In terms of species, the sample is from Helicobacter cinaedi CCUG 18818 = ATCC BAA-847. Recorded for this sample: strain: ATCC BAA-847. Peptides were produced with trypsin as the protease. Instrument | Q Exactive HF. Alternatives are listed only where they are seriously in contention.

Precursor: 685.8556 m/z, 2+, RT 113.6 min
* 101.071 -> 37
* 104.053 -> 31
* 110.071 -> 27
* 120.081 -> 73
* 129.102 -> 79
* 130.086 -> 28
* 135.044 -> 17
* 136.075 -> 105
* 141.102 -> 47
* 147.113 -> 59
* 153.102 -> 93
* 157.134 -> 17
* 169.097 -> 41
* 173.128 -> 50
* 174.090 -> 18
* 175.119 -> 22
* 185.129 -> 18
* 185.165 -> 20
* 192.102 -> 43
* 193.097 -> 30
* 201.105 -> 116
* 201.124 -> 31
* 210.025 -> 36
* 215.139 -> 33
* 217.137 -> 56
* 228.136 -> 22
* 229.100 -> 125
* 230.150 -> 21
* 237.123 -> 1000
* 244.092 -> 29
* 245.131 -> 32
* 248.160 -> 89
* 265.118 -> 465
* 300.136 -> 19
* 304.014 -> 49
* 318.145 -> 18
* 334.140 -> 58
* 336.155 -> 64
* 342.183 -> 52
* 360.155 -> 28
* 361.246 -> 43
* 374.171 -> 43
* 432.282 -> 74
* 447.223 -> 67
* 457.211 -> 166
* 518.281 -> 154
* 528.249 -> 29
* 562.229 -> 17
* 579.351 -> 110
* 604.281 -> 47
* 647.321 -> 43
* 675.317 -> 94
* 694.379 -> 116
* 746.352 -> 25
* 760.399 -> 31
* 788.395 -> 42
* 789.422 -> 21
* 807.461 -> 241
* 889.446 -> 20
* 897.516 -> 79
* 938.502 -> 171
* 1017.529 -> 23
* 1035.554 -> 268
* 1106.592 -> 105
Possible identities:
1) TYAPMLDFALTK (prob. 99%)
Mods: none | Theoretical neutral mass: 1369.6952 Da | Error: +1.1 ppm | Intensity explained: 82% | Backbone bonds with an ion: 10 of 11 | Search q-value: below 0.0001 | From protein: Cobalt-zinc-cadmium resistance protein (czcA, A0AAI8QFE8) | Location: 511-522 | Observed mass: 1369.697 Da | Order not fixed by the main ion series: T1-Y2
Fragment matches:
104.05: imm M
120.08: imm F
129.10: y1-H2O
130.09: y1-NH3
136.08: imm Y
141.10: internal AP-CO
147.11: y1
157.13: internal AL-CO
169.10: internal AP
185.13: internal AL
201.11: internal PM-CO
215.14: internal LT
217.14: internal ML-CO
229.10: internal PM
230.15: y2-H2O
237.12: a2
245.13: internal ML
248.16: y2
265.12: b2
300.14: internal APM
318.15: b3-H2O
334.14: internal DFA
336.16: b3
342.18: internal PML
361.25: y3
432.28: y4
447.22: internal LDFA
457.21: internal PMLD
518.28: y9 2+
579.35: y5
604.28: internal PMLDF
675.32: internal PMLDFA
694.38: y6
807.46: y7
938.50: y8
1035.55: y9
1106.59: y10